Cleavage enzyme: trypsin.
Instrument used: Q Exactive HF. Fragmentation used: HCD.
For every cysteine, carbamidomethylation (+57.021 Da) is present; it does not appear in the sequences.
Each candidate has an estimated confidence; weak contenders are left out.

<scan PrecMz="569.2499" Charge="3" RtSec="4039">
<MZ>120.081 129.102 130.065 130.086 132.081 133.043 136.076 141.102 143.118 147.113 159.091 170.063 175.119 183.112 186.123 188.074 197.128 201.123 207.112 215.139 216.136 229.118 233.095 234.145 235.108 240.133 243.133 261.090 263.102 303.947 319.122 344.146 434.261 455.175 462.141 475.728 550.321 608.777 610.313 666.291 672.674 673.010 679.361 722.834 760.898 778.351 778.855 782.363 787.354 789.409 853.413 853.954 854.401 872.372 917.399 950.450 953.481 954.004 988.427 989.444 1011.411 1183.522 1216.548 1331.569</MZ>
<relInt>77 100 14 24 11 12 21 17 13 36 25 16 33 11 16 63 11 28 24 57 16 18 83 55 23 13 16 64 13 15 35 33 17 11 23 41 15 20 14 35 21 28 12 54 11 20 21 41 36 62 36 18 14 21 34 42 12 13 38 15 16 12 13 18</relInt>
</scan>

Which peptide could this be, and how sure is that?
CWDFFPAGDCFRK
Assignment confidence: 90%

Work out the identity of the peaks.
120.081 (immonium F), 129.102 (y(1)-H2O), 130.086 (y(1)-NH3), 133.043 (a(1)), 147.113 (y(1)), 159.091 (immonium W), 319.122 (a(2)), 462.141 (b(3)), 475.728 (y(8)²⁺), 610.313 (y(4)), 782.363 (y(6)), 950.450 (y(8))

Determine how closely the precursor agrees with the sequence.
The deviation from the calculated m/z of 569.2465 is +5.9 ppm.